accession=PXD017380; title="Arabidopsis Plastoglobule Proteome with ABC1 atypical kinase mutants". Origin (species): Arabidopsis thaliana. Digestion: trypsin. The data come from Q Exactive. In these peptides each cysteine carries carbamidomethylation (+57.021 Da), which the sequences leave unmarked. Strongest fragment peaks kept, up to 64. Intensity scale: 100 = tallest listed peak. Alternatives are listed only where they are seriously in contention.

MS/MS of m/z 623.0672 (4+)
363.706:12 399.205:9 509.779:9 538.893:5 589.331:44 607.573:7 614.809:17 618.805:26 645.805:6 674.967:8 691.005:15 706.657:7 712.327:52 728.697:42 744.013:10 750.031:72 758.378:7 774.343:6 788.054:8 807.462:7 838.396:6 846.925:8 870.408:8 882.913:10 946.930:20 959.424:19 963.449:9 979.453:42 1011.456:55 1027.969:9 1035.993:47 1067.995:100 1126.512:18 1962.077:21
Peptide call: KIILEEM(+15.99)EREFEEAHSGINAK
How sure: strong
Could also be: none found
Chemical formula: C107H173N29O37S; Precursor error: +5.2 ppm; Intensity explained: 65%; Measured neutral mass: 2488.240 Da; Order not shown by the fragments: K1-I2, E6-E13, S16-K21
Fragment assignments: y7²⁺ (363.706) | y6 (589.331) | prec-NH3⁴⁺ (618.805) | y18³⁺ (712.327) | y19³⁺ (750.031) | b13-NH3²⁺ (838.396) | b13²⁺ (846.925) | y16²⁺ (946.930) | y17-CH4SO²⁺ (979.453) | y17²⁺ (1011.456) | y18-CH4SO²⁺ (1035.993) | y18²⁺ (1067.995)